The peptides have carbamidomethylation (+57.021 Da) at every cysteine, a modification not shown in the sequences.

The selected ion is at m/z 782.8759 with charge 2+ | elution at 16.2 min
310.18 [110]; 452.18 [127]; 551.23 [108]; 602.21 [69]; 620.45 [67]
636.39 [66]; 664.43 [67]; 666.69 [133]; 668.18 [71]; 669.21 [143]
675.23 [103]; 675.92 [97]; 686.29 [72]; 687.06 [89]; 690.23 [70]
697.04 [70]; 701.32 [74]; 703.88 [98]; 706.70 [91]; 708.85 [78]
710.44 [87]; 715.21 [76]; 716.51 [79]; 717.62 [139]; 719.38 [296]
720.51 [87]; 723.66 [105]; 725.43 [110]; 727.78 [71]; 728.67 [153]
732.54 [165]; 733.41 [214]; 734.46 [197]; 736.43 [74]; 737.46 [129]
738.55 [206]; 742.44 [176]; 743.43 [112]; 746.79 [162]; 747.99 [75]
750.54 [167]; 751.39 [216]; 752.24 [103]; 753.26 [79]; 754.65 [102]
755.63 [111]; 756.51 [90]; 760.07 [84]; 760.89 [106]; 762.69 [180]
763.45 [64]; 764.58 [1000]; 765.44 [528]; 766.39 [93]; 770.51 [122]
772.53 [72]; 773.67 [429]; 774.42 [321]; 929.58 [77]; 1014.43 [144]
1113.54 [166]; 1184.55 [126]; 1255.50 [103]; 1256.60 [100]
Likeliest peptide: TNEQM(+31.99)HQLVAAYK
Probability: 0.90
Alternative assignments: none close
Modified residues: dioxidation on M5; Molecular formula: C66H105N19O23S; Theoretical neutral mass: 1563.7351 Da; Precursor error: +1.3 ppm; Intensity explained: 20%; Backbone bonds with an ion: 7 of 12; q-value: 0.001; From protein: Annexin A6 (ANXA6, P08133); Protein's organism: Homo sapiens; Residues whose order the peaks leave open: N2-M5, H6-Q7, Y12-K13
Peak identities:
310.18 [110] <y2+>; 452.18 [127] <y4+>; 551.23 [108] <y5+>; 602.21 [69] <unassigned>; 620.45 [67] <unassigned>
636.39 [66] <b5+>; 664.43 [67] <y6+>; 666.69 [133] <unassigned>; 668.18 [71] <unassigned>; 669.21 [143] <unassigned>
675.23 [103] <unassigned>; 675.92 [97] <unassigned>; 686.29 [72] <unassigned>; 687.06 [89] <unassigned>; 690.23 [70] <unassigned>
697.04 [70] <unassigned>; 701.32 [74] <unassigned>; 703.88 [98] <unassigned>; 706.70 [91] <unassigned>; 708.85 [78] <unassigned>
710.44 [87] <unassigned>; 715.21 [76] <unassigned>; 716.51 [79] <unassigned>; 717.62 [139] <unassigned>; 719.38 [296] <unassigned>
720.51 [87] <unassigned>; 723.66 [105] <unassigned>; 725.43 [110] <unassigned>; 727.78 [71] <unassigned>; 728.67 [153] <unassigned>
732.54 [165] <y12++>; 733.41 [214] <unassigned>; 734.46 [197] <unassigned>; 736.43 [74] <unassigned>; 737.46 [129] <unassigned>
738.55 [206] <unassigned>; 742.44 [176] <unassigned>; 743.43 [112] <unassigned>; 746.79 [162] <unassigned>; 747.99 [75] <unassigned>
750.54 [167] <unassigned>; 751.39 [216] <unassigned>; 752.24 [103] <unassigned>; 753.26 [79] <unassigned>; 754.65 [102] <unassigned>
755.63 [111] <unassigned>; 756.51 [90] <unassigned>; 760.07 [84] <unassigned>; 760.89 [106] <unassigned>; 762.69 [180] <unassigned>
763.45 [64] <unassigned>; 764.58 [1000] <unassigned>; 765.44 [528] <unassigned>; 766.39 [93] <unassigned>; 770.51 [122] <unassigned>
772.53 [72] <unassigned>; 773.67 [429] <parent-H2O++>; 774.42 [321] <unassigned>; 929.58 [77] <y8+>; 1014.43 [144] <b8+>
1113.54 [166] <b9+>; 1184.55 [126] <b10+>; 1255.50 [103] <b11+>; 1256.60 [100] <b11+ iso1>

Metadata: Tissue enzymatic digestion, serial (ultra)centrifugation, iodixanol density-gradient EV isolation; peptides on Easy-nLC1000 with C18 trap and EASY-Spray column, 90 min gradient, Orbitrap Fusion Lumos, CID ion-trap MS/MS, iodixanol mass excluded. Conditions of this sample: organism: Homo sapiens; material: aortic valve tissue extracellular vesicles. Peptides were produced with trypsin as the protease. Tandem mass spectra were obtained on Orbitrap Fusion Lumos by means of CID fragmentation. Fragment masses are of low resolution, good to about 0.5 m/z.